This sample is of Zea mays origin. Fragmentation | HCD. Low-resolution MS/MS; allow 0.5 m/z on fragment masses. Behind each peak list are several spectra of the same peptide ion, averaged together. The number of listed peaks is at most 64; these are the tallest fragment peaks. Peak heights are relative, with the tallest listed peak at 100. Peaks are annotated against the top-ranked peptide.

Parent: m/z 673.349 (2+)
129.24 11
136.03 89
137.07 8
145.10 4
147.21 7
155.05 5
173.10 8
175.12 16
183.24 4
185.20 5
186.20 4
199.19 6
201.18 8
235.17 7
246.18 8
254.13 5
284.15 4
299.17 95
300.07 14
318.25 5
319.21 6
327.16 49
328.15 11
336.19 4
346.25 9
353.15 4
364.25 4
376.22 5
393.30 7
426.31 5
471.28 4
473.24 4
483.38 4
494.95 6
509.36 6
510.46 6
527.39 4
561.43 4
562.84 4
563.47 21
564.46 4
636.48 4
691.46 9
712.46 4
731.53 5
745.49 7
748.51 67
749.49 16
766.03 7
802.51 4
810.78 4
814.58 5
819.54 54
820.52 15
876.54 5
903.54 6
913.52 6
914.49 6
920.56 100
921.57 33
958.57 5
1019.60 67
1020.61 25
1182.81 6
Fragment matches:
175.12,y1
246.18,y2
299.17,a2
327.16,b2
346.25,y6^2
376.22,y3-NH3
393.30,y3
426.31,b3
509.36,b4-H2O
510.46,y10^2
527.39,b4
563.47,y5
564.46,y5 13C
691.46,y6
731.53,y7-NH3
748.51,y7
749.49,y7 13C
802.51,y8-NH3
819.54,y8
820.52,y8 13C
903.54,y9-NH3
920.56,y9
921.57,y9 13C
1019.60,y10
1020.61,y10 13C
1182.81,y11
First choice: YYVTAGQGLFAR
Conf.: 99%
Molecular formula: C63H92N16O17 | Theoretical neutral mass: 1344.6826 Da | Explained intensity: 68% | Backbone bonds with an ion: 10 of 11